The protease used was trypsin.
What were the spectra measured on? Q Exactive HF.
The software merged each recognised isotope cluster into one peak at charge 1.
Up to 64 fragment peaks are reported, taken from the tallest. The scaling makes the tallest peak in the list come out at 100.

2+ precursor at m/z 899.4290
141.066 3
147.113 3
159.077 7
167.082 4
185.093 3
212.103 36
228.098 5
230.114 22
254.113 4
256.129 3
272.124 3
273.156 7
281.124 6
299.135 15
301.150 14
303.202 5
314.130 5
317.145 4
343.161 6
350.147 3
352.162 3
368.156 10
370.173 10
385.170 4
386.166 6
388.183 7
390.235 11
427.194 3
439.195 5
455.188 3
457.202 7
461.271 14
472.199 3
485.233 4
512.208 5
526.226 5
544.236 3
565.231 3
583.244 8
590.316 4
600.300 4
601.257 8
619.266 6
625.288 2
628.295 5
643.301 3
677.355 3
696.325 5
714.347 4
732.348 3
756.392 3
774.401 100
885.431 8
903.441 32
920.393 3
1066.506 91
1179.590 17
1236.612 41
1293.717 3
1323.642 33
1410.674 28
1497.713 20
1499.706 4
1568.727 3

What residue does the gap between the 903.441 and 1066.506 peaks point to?
They sit 163.065 apart, and that matches tyrosine (Y) (residue mass 163.063).

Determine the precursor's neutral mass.
A neutral mass of 1796.843 Da follows from (m/z − 1.00728) × 2.

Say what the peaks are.
147.113 [y1 +K], 303.202 [y3 +GV], 390.235 [y4 +S], 461.271 [y5 +A], 590.316 [y6 +E], 774.401 [y8 +PS], 903.441 [y9 +E], 1066.506 [y10 +Y], 1179.590 [y11 +I], 1236.612 [y12 +G], 1323.642 [y13 +S], 1410.674 [y14 +S], 1497.713 [y15 +S], 159.077 [b2 +AS], 230.114 [b3 +A], 301.150 [b4 +A], 388.183 [b5 +S], 619.266 [b8 +SSG], 732.348 [b9 +I], 756.392 [y8-H2O], 885.431 [y9-H2O], 141.066 [b2-H2O], 212.103 [b3-H2O], 370.173 [b5-H2O], 457.202 [b6-H2O], 544.236 [b7-H2O], 601.257 [b8-H2O], 714.347 [b9-H2O], 273.156 [a4], 167.082 [int(PS-H2O)], 185.093 [int(PS)], 317.145 [int(SAAS)], 385.170 [int(PSEA)]

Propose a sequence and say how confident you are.
ASAASSSGIYEPSEASGVK
Estimated confidence: 99%

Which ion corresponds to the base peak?
Ion y8 is the peak at m/z 774.401: the last 8 residues (PSEASGVK), charge 1+.

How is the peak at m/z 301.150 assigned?
That's b4 at m/z 301.150, in other words the first 4 residues (ASAA), charge 1+.

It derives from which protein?
Cytochrome b-c1 complex subunit 2, mitochondrial (BJF96_g4910, A0A2J8D2Q4), residues 30 to 48.